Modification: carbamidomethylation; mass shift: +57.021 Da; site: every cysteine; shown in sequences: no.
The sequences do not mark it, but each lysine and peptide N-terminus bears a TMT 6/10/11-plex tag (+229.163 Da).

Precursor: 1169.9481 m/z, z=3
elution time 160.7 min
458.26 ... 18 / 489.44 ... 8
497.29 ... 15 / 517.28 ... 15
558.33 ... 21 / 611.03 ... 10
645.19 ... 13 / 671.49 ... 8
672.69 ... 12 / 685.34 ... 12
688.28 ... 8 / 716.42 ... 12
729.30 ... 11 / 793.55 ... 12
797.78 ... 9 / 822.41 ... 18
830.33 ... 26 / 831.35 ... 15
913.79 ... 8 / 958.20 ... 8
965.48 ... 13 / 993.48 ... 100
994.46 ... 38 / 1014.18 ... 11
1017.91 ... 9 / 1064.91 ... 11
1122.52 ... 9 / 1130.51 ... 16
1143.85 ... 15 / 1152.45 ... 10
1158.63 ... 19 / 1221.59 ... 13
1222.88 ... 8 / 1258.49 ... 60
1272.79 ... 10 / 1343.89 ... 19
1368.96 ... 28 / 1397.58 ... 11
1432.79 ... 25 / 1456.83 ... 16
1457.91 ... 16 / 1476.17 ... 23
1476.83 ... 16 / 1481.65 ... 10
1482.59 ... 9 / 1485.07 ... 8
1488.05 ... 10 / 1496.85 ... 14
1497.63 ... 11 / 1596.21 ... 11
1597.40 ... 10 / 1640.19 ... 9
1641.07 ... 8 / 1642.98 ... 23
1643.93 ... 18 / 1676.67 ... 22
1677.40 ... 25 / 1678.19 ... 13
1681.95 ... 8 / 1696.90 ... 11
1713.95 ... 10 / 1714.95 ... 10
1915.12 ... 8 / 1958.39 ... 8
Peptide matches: {"SAEQANYPMFLLSLAGELANNEKPSQAR": "99%"}
Calculated monoisotopic mass: 3506.8233 Da
Share of listed intensity explained: 59%
Backbone bonds with an ion: 17 of 27
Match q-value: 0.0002
Protein match: Importin subunit beta-1 (PAPYR_1451, A0ABQ8USY4)
Protein positions: 26-53
Protein's organism: Paratrimastix pyriformis
Observed mass: 3506.822 Da
Ions assigned:
458.26 ... 18 <y6^2> / 489.44 ... 8 <a3>
497.29 ... 15 <b7^2> / 517.28 ... 15 <b3>
558.33 ... 21 <y5> / 611.03 ... 10 <unassigned>
645.19 ... 13 <unassigned> / 671.49 ... 8 <unassigned>
672.69 ... 12 <unassigned> / 685.34 ... 12 <unassigned>
688.28 ... 8 <unassigned> / 716.42 ... 12 <b5>
729.30 ... 11 <unassigned> / 793.55 ... 12 <y12^2>
797.78 ... 9 <unassigned> / 822.41 ... 18 <unassigned>
830.33 ... 26 <b6> / 831.35 ... 15 <b6+i>
913.79 ... 8 <unassigned> / 958.20 ... 8 <unassigned>
965.48 ... 13 <a7> / 993.48 ... 100 <b7>
994.46 ... 38 <b7+i> / 1014.18 ... 11 <y17^2>
1017.91 ... 9 <unassigned> / 1064.91 ... 11 <y27^3>
1122.52 ... 9 <unassigned> / 1130.51 ... 16 <unassigned>
1143.85 ... 15 <unassigned> / 1152.45 ... 10 <unassigned>
1158.63 ... 19 <y8> / 1221.59 ... 13 <b9>
1222.88 ... 8 <unassigned> / 1258.49 ... 60 <y21^2>
1272.79 ... 10 <y9> / 1343.89 ... 19 <y10>
1368.96 ... 28 <unassigned> / 1397.58 ... 11 <unassigned>
1432.79 ... 25 <unassigned> / 1456.83 ... 16 <y11>
1457.91 ... 16 <y11+i> / 1476.17 ... 23 <b23^2>
1476.83 ... 16 <unassigned> / 1481.65 ... 10 <b11>
1482.59 ... 9 <b11+i> / 1485.07 ... 8 <unassigned>
1488.05 ... 10 <unassigned> / 1496.85 ... 14 <unassigned>
1497.63 ... 11 <unassigned> / 1596.21 ... 11 <y27^2>
1597.40 ... 10 <unassigned> / 1640.19 ... 9 <unassigned>
1641.07 ... 8 <unassigned> / 1642.98 ... 23 <y13>
1643.93 ... 18 <y13+i> / 1676.67 ... 22 <unassigned>
1677.40 ... 25 <unassigned> / 1678.19 ... 13 <unassigned>
1681.95 ... 8 <b13> / 1696.90 ... 11 <y14-17>
1713.95 ... 10 <y14> / 1714.95 ... 10 <y14+i>
1915.12 ... 8 <unassigned> / 1958.39 ... 8 <unassigned>

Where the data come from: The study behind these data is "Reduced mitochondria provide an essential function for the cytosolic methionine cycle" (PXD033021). In terms of species, the sample is from Paratrimastix pyriformis. Conditions of this sample: material: cells; tmt channels: differential centrifugation subcellular fractions (LOPIT). Proteins were subjected to digestion with trypsin. For these measurements the instrument was Orbitrap Fusion and fragmentation was done by CID. MS2 resolution: low (0.5 m/z tolerance).